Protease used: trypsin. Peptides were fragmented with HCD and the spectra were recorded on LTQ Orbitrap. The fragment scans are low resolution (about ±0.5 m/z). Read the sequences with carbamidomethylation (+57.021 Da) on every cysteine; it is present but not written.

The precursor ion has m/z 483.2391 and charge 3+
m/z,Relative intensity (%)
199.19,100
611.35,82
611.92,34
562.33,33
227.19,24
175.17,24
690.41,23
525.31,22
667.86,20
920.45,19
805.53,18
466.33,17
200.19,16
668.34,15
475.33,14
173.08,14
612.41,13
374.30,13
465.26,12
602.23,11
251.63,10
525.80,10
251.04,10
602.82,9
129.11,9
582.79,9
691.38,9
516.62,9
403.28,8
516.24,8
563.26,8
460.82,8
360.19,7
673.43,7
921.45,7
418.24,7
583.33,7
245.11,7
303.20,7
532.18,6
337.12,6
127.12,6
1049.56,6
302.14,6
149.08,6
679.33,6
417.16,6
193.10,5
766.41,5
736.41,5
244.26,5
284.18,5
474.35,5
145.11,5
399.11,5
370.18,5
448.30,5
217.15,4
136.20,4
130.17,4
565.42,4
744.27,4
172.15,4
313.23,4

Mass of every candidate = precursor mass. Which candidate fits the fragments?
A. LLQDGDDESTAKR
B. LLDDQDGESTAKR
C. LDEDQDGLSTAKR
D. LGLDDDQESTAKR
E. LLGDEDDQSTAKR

The answer is E, LLGDEDDQSTAKR. Per candidate, the matched b and y ions number 12 for A, 9 for B, 6 for C, 12 for D and 18 for E.

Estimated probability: 99%
Identified fragments: 199.19 [a(2)], 611.35 [y(11) 2+], 562.33 [y(5)], 227.19 [b(2)], 175.17 [y(1)], 690.41 [y(6)], 525.31 [y(9) 2+], 667.86 [y(12) 2+], 920.45 [y(8)], 805.53 [y(7)], 475.33 [y(4)], 374.30 [y(3)], 582.79 [y(10) 2+], 691.38 [y(6) isotope], 403.28 [y(7) 2+], 516.24 [y(9)-H2O 2+], 563.26 [y(5) isotope], 460.82 [y(8) 2+], 673.43 [y(6)-NH3], 921.45 [y(8) isotope], 303.20 [y(2)], 1049.56 [y(9)], 284.18 [b(3)], 399.11 [b(4)], 313.23 [b(6)-H2O 2+]